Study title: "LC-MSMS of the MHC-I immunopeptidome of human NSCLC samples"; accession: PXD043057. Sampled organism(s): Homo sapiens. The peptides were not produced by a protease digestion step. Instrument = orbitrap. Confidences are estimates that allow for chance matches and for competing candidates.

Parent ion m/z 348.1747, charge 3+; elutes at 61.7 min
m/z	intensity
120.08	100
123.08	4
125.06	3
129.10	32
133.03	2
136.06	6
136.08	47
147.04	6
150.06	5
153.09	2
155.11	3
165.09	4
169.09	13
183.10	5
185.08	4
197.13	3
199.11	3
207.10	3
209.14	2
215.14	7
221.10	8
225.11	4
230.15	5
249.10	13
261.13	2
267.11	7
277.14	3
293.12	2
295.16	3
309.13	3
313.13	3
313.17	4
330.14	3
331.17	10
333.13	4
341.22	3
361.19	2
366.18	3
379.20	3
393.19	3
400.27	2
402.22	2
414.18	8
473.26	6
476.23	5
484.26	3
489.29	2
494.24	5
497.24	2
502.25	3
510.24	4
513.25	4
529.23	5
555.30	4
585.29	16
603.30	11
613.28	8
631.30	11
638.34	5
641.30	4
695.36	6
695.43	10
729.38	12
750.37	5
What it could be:
- FEHVQHVF (prob. 80%)
- none of these (prob. 20%)
Interpreted peaks: y3 at 402.22, b3 at 414.18, b4 at 513.25, b5 at 641.30, internal-EHV at 366.18, internal-EHVQ at 494.24, internal-HVQH at 502.25, F immonium at 120.08